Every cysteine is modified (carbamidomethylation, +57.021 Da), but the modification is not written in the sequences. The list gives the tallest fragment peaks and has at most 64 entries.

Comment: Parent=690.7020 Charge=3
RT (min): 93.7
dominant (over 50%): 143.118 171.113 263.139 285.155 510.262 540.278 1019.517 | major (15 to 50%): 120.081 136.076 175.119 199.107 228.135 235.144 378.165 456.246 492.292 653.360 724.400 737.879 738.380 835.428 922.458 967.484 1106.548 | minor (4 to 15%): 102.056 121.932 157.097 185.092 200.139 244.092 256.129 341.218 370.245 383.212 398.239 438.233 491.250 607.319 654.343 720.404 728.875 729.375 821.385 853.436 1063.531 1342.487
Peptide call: GINLPTPTGLSPSDLDAFVR, near certain
Modifications: none
Formula: C92H148N24O30
Calculated monoisotopic mass: 2069.0793 Da
Backbone bonds with an ion: 12 of 19
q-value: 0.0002
Protein: Coiled-coil and C2 domain-containing protein 1A (Cc2d1a, Q8K1A6)
Precursor neutral mass: 2069.084 Da
Residues the ladder does not order: G1-I2, P5-T6, P7-L10, A17-V19
Ions assigned: 175.119 [y1] | 492.292 [y4] | 607.319 [y5] | 720.404 [y6] | 835.428 [y7] | 922.458 [y8] | 1019.517 [y9] | 510.262 [y9++] | 1106.548 [y10] | 737.879 [y14++] | 171.113 [b2] | 285.155 [b3] | 398.239 [b4] | 728.875 [y14-H2O++] | 143.118 [a2] | 370.245 [a4] | 157.097 [int(SP-CO)] | 185.092 [int(SP)] | 199.107 [int(PT)] | 200.139 [int(IN-CO)] | 228.135 [int(IN)] | 256.129 [int(PTG)] | 341.218 [int(INL)] | 456.246 [int(PTGLS)] | 120.081 [immonium F] | 729.375 [y14-H2O++ isotope] | 738.380 [y14++ isotope]
Probably mixed in: YVDLIEEQLNEALTTYR (3+, m/z 690.69): 263.139 [b2] | 378.165 [b3] | 491.250 [b4] | 540.278 [y4] | 653.360 [y5] | 724.400 [y6] | 853.436 [y7] | 967.484 [y8]

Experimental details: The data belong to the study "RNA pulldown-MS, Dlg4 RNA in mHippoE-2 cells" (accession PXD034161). The specimen is from Mus musculus. The sample: strain: mHippoE-2; material: hippocampal cell line lysate; extract: RNA pulldown, streptavidin-agarose, biotin elution. enzyme=trypsin. MS/MS acquired on Q Exactive HF.